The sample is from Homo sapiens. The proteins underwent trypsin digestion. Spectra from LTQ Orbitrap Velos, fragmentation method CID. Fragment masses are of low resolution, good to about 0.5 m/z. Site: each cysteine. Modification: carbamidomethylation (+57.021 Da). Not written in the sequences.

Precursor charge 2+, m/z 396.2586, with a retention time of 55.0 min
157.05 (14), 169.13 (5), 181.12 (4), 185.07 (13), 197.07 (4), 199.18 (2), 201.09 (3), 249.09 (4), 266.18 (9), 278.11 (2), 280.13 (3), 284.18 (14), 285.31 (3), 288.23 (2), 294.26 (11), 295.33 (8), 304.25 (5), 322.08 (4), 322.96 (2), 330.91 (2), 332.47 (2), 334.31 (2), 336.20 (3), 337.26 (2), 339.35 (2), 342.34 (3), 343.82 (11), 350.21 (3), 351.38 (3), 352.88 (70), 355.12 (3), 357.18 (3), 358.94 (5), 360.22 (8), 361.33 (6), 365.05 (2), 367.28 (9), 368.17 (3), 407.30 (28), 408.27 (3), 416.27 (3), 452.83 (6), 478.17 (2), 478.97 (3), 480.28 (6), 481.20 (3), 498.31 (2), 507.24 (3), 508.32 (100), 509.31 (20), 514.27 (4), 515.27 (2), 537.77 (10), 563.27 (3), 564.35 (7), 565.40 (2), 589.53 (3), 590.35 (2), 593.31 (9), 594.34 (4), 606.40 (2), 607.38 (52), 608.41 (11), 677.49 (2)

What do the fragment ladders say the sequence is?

Precursor (2+) at m/z 396.2586: neutral mass 790.503 Da.

The y ladder begins at 19.018 (water plus a proton) and is read from the C-terminus:
y? 181.12: +162.10 = an unread stretch
y? 294.26: +113.14 = L/I
y? 407.30: +113.04 = L/I
y? 508.32: +101.02 = T
y? 607.38: +99.06 = V
Beyond the last y ion, up to the whole peptide (MH+): 184.13 = possibly A + L/I, or P + S (order not shown)

b-ion series, N-terminus onward, starting at 1.007 (a proton):
b2 185.07: +184.06 = possibly A + L/I, or P + S (order not shown)
b3 284.18: +99.11 = V
b5 498.31: +214.13 = possibly D + V, or L/I + T (order not shown)
Mass difference, last b ion to MH+ minus H2O: 275.19 = possibly C(+57.02) + D, or F + K/Q, or K/Q + M(+15.99) (order not shown)

Sequence with mass gaps: <184.06>VTLL<162.10>. Any L could be I.

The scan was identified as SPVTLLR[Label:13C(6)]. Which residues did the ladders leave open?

184.06 = SP (calculated 184.085)
162.10 = R[Label:13C(6)] (calculated 162.121)
Whole peptide: calculated 790.501 Da, measured 790.503.

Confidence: 99%
Assignments: 157.05 = a(2), 181.12 = y(1), 185.07 = b(2), 266.18 = b(3)-H2O, 284.18 = b(3), 294.26 = y(2), 343.82 = y(6)-H2O++, 352.88 = y(6)++, 367.28 = b(4)-H2O, 368.17 = b(4)-H2O 13C, 407.30 = y(3), 408.27 = y(3) 13C, 480.28 = b(5)-H2O, 498.31 = b(5), 508.32 = y(4), 509.31 = y(4) 13C, 593.31 = b(6)-H2O, 594.34 = b(6)-H2O 13C, 607.38 = y(5), 608.41 = y(5) 13C